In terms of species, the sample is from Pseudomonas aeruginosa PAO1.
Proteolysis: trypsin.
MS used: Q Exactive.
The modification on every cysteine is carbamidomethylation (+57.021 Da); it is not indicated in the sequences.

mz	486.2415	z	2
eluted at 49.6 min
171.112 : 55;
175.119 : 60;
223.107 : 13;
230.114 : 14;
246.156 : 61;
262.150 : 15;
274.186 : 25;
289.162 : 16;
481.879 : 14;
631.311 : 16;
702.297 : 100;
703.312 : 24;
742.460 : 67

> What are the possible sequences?
GIVPEDDAR - firm

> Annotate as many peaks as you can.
{"y1 +R": 175.119, "y2 +A": 246.156, "y6": 702.297, "b2 +GI": 171.112}